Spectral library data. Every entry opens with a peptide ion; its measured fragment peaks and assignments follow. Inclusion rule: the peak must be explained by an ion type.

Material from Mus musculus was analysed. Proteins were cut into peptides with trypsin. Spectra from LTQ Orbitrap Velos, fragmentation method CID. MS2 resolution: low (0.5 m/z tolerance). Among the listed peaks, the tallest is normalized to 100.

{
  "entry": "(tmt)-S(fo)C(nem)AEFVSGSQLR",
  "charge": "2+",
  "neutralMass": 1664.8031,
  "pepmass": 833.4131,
  "peakList": [
  {"mz": 545.27, "intensity": 13, "assignment": "a2"},
  {"mz": 573.22, "intensity": 21, "assignment": "b2"},
  {"mz": 644.32, "intensity": 31, "assignment": "b3"},
  {"mz": 647.36, "intensity": 49, "assignment": "y6"},
  {"mz": 745.37, "intensity": 14, "assignment": "a4"},
  {"mz": 746.43, "intensity": 47, "assignment": "y7"},
  {"mz": 773.30, "intensity": 100, "assignment": "b4"},
  {"mz": 774.42, "intensity": 20, "assignment": "b4 M+1"},
  {"mz": 824.25, "intensity": 50, "assignment": "precursor-18^2"},
  {"mz": 892.41, "intensity": 15, "assignment": "a5"},
  {"mz": 893.47, "intensity": 83, "assignment": "y8"},
  {"mz": 920.34, "intensity": 83, "assignment": "b5"},
  {"mz": 921.29, "intensity": 15, "assignment": "b5 M+1"},
  {"mz": 1019.41, "intensity": 77, "assignment": "b6"},
  {"mz": 1020.44, "intensity": 14, "assignment": "b6 M+1"},
  {"mz": 1022.47, "intensity": 39, "assignment": "y9"},
  {"mz": 1093.57, "intensity": 30, "assignment": "y10"},
  {"mz": 1106.44, "intensity": 30, "assignment": "b7"},
  {"mz": 1163.50, "intensity": 17, "assignment": "b8"},
  {"mz": 1250.49, "intensity": 23, "assignment": "b9"},
  {"mz": 1321.65, "intensity": 35, "assignment": "y11"},
  {"mz": 1378.63, "intensity": 29, "assignment": "b10"},
  {"mz": 1491.63, "intensity": 26, "assignment": "b11"}
]
}
Confidence: 0.90

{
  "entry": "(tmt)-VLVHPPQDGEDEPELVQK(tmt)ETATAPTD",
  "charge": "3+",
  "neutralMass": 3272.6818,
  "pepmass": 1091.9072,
  "peakList": [
  {"mz": 541.29, "intensity": 8, "assignment": "b3"},
  {"mz": 558.62, "intensity": 39, "assignment": "b8^2"},
  {"mz": 678.50, "intensity": 38, "assignment": "b4"},
  {"mz": 679.43, "intensity": 11, "assignment": "b4 M+1"},
  {"mz": 709.13, "intensity": 26, "assignment": "b11^2"},
  {"mz": 773.52, "intensity": 27, "assignment": "b12^2"},
  {"mz": 886.67, "intensity": 16, "assignment": "b14^2"},
  {"mz": 900.90, "intensity": 23, "assignment": "b20^3"},
  {"mz": 924.56, "intensity": 60, "assignment": "b21^3"},
  {"mz": 943.29, "intensity": 25, "assignment": "b15^2"},
  {"mz": 958.22, "intensity": 65, "assignment": "b22^3"},
  {"mz": 981.74, "intensity": 82, "assignment": "b23^3"},
  {"mz": 1047.84, "intensity": 35, "assignment": "b25^3 or b17-18^2"},
  {"mz": 1056.69, "intensity": 10, "assignment": "b17^2"},
  {"mz": 1080.11, "intensity": 10, "assignment": "y18^2"},
  {"mz": 1115.55, "intensity": 7, "assignment": "b8"},
  {"mz": 1299.06, "intensity": 69, "assignment": "y22^2"},
  {"mz": 1385.99, "intensity": 27, "assignment": "b21^2"},
  {"mz": 1427.60, "intensity": 13, "assignment": "b22-18^2 or b22-17^2"},
  {"mz": 1436.54, "intensity": 27, "assignment": "b22^2"},
  {"mz": 1463.14, "intensity": 28, "assignment": "b23-18^2 or b23-17^2"},
  {"mz": 1472.17, "intensity": 100, "assignment": "b23^2"},
  {"mz": 1473.50, "intensity": 18, "assignment": "y25^2"}
]
}
Confidence: 0.99